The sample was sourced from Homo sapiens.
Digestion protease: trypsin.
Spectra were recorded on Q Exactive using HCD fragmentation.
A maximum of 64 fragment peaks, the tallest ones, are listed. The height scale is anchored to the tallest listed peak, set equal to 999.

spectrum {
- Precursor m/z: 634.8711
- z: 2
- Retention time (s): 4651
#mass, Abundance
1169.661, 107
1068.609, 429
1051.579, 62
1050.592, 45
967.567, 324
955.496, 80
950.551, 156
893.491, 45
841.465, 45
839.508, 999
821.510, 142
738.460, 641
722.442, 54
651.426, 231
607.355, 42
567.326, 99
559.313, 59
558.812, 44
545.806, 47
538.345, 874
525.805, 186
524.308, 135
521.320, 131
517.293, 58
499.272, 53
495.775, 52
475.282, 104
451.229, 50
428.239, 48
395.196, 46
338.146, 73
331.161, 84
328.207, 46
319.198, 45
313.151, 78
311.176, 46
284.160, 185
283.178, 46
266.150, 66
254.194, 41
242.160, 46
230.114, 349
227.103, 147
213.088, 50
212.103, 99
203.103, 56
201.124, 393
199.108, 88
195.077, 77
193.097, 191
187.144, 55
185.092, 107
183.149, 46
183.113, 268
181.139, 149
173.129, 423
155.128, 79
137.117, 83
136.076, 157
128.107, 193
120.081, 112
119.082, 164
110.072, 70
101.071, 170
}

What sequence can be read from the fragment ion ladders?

The neutral mass of the precursor (m/z 634.8711, 2+) is 1267.728 Da.

Reading the y ions from the C-terminus, with water plus a proton (19.018) as the start:
y1 181.139: +162.121 = R(+6.02)
y2 328.207: +147.068 = F
y4 538.345: +210.138 = a gap consistent with L/I + P
y5 651.426: +113.081 = L/I
y6 738.460: +87.034 = S
y7 839.508: +101.048 = T
y8 967.567: +128.059 = Q
y9 1068.609: +101.042 = T
y10 1169.661: +101.052 = T
Whole peptide (MH+) minus the last y ion: 99.07 = V

Result: VTTQTSL<gap 210.138>FR[Label:13C(6)], incomplete where a mass is shown. Any L could be I.

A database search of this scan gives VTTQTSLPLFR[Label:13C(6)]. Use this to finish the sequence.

210.138: PL, 210.137 by calculation
Whole peptide: calculated 1267.723 Da, measured 1267.728.

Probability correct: 0.99
Identified fragments: 101.071 (Q immonium), 120.081 (F immonium), 173.129 (a2), 181.139 (y1), 183.113 (b2-H2O), 185.092 (int(TT-H2O)), 201.124 (b2), 203.103 (int(TT)), 212.103 (int(TQ-H2O)), 230.114 (int(TQ)), 284.160 (b3-H2O), 313.151 (int(TTQ-H2O)), 328.207 (y2), 331.161 (int(TTQ)), 475.282 (y8-H2O²⁺), 521.320 (y4-NH3), 525.805 (y9-H2O²⁺), 538.345 (y4), 651.426 (y5), 738.460 (y6), 839.508 (y7), 967.567 (y8), 1051.579 (y9-NH3), 1068.609 (y9), 1169.661 (y10)